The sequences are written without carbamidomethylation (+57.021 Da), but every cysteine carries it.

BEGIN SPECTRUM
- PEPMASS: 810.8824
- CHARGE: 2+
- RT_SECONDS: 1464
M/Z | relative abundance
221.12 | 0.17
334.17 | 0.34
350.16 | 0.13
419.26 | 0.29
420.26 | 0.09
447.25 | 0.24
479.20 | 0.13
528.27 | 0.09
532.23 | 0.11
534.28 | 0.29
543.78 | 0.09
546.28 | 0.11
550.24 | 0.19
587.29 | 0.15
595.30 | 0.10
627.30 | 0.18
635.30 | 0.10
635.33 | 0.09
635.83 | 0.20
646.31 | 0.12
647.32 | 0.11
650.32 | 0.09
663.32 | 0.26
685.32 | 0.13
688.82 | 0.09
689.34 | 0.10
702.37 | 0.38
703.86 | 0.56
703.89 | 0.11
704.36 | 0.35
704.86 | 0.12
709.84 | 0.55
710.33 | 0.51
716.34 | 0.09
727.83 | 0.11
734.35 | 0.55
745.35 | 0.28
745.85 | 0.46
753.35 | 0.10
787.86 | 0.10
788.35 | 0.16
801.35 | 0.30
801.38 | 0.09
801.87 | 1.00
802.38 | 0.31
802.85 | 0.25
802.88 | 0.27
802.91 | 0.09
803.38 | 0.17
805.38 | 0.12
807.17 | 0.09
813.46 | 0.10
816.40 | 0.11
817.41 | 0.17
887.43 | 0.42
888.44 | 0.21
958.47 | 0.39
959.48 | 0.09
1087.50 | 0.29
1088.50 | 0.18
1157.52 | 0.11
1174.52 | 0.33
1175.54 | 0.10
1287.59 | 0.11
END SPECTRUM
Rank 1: FADLSEAANRNNDAL
Estimated probability: 99%
Alternative assignments: none in contention
PTMs: none
Monoisotopic mass: 1619.7540 Da
Intensity explained: 51%
Cleavages seen: 10 of 14
Protein: Vimentin (VIM, P08670)
Position in protein: 295-309
Residues whose order the peaks leave open: F1-D3, N12-D13, A14-L15
Matched peaks: 334.17 (b3); 419.26 (a4); 447.25 (b4); 528.27 (y5-18); 534.28 (b5); 546.28 (y5); 595.30 (b11^2); 635.30 (a6); 663.32 (b6); 685.32 (y6-17); 702.37 (y6); 709.84 (b13^2); 716.34 (b7-18); 734.35 (b7); 801.87 (precursor-18^2); 805.38 (b8); 816.40 (y7); 887.43 (y8); 888.44 (y8 13C); 958.47 (y9); 959.48 (y9 13C); 1087.50 (y10); 1088.50 (y10 13C); 1157.52 (y11-17); 1174.52 (y11); 1175.54 (y11 13C); 1287.59 (y12)

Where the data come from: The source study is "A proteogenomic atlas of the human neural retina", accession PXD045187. The origin of the sample is Homo sapiens. Retina homogenised, reduced/alkylated, in-solution digestion with trypsin, chymotrypsin or LysC+AspN; Evosep One C18 (30 samples/day), timsTOF Pro 2, positive mode dda-PASEF. Sample details: material: neural retina; clinical group: healthy (no visual impairment). Protein cleavage by chymotrypsin. Mass spectrometer: timsTOF Pro 2. Fragment masses are of low resolution, good to about 0.5 m/z.